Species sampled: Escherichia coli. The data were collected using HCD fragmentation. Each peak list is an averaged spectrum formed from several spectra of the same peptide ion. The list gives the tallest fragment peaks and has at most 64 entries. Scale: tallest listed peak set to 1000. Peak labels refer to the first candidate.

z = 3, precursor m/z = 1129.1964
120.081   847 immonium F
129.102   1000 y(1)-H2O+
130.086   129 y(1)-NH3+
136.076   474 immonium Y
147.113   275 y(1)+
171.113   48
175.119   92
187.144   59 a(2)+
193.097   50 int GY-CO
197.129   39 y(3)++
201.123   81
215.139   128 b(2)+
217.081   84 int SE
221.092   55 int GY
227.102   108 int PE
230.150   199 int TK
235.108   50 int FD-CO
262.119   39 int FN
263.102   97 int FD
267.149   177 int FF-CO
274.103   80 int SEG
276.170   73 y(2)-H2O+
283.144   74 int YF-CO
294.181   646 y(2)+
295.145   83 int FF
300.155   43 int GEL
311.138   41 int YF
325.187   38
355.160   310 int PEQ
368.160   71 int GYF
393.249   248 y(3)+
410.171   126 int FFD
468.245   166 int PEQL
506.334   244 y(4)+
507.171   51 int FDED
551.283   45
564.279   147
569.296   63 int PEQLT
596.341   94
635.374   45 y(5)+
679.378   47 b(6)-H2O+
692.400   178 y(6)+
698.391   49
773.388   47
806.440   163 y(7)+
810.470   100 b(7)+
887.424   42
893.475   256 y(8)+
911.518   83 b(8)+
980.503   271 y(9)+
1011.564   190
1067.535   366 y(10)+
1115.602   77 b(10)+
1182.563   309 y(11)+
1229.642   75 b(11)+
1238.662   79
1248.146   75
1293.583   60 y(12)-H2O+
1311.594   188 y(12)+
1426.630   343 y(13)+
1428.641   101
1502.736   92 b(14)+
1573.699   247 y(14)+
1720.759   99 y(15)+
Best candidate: LTKPEQLTGFNSEGYFFDEDSSSNGELVFK (very strong)
Mods: none | Elemental formula: C152H221N35O53 | Explained intensity: 89% | Bonds covered: 21 of 29 | Source protein: DNA-binding and peroxide stress resistance protein YaaA (yaaA, P0A8I3) | Residues: 224-253 | Species: Escherichia coli | Order taken from the database: L1-T2, K3-L7, G9-F10, S12-G14